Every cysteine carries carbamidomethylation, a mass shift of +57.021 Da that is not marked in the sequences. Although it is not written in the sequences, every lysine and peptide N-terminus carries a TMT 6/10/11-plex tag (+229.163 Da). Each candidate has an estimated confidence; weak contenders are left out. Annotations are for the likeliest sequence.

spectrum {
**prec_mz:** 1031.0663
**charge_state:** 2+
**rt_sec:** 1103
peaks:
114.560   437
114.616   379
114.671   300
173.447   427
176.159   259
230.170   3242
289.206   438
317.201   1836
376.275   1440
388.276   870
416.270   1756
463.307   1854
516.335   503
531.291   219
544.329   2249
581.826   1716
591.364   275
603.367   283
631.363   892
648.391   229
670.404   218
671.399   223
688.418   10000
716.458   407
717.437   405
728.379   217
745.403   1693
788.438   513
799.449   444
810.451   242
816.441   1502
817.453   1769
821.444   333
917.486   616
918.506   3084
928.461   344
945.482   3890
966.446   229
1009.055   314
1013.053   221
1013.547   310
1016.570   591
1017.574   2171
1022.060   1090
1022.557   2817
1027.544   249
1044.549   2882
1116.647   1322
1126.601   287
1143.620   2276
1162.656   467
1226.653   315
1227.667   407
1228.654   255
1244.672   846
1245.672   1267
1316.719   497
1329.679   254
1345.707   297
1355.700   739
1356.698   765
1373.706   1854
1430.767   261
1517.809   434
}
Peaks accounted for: 230.17 intact tag, 289.21 a1, 317.20 b1, 376.28 y1, 388.28 a2, 416.27 b2, 463.31 y2, 516.34 a3, 544.33 b3, 591.36 y3, 603.37 a4, 631.36 b4, 670.40 y4-H2O, 671.40 y4-NH3, 688.42 y4, 728.38 b5-NH3, 745.40 b5, 799.45 y5-H2O, 816.44 b6, 817.45 y5, 917.49 a7, 918.51 y6, 928.46 b7-NH3, 945.48 b7, 1017.57 y7, 1022.06 precursor-H2O++, 1022.56 precursor-NH3++, 1044.55 b8, 1116.65 y8, 1126.60 b9-NH3, 1143.62 b9, 1226.65 b10-H2O, 1227.67 y9-H2O, 1228.65 y9-NH3, 1244.67 b10, 1245.67 y9, 1316.72 y10, 1345.71 a11, 1355.70 b11-H2O, 1356.70 b11-NH3, 1373.71 b11, 1430.77 y11, 1517.81 y12
Rank 1: SVQSNAEVVTEPQSK (0.99)
Mods: only the fixed ones
Calculated monoisotopic mass: 2060.1155 Da
Precursor mass error: +1.2 ppm
Bond coverage: 14 of 14
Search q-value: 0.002
From protein: Photosynthetic NDH subunit of lumenal location 5, chloroplastic (PNSL5, Q9ASS6)
Measured neutral mass: 2060.118 Da
Peptide ends: one end was not made by the enzyme

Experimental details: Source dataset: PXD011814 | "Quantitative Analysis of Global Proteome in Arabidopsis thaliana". Derived from Arabidopsis thaliana. Sample conditions: material: seedling. Protein digestion was performed with trypsin. Recorded with HCD fragmentation (instrument: Q Exactive).